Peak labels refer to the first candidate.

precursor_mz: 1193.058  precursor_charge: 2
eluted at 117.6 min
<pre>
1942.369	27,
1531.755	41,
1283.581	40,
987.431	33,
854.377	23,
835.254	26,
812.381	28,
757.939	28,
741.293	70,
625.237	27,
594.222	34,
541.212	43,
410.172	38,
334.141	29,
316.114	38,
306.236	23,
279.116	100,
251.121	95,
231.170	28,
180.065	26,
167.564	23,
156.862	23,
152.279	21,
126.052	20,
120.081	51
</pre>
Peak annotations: [(279.116, "b2"), (251.121, "a2"), (741.293, "b6"), (120.081, "imm F"), (541.212, "b4"), (1531.755, "y14"), (316.114, "int. DAE"), (410.172, "int. FFD"), (334.141, "int. FDA"), (231.170, "y2"), (854.377, "b7")]
Possible peptides: {"MFFDAELSQMQTHVSDTSVVL": "high"}
PTMs: none; Monoisotopic mass: 2384.1028 Da; Backbone bonds with an ion: 5 of 20; From protein: Keratin, type II cytoskeletal 5 (KRT5, P13647); Taxon: Homo sapiens; Cleavage: one end was not made by the enzyme; Order not fixed by the main ion series: M1-F2, F3-D4, A5-E6, S8-V19, V20-L21

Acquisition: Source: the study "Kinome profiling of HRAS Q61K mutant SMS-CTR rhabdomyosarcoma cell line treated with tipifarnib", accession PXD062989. This one is from Homo sapiens. Experimental condition: strain: SMS-CTR; material: rhabdomyosarcoma cell line; genotype: HRAS Q61K mutant; extract: multiplexed kinase inhibitor bead enrichment. Digestion: trypsin. Acquisition: HCD on Q Exactive HF.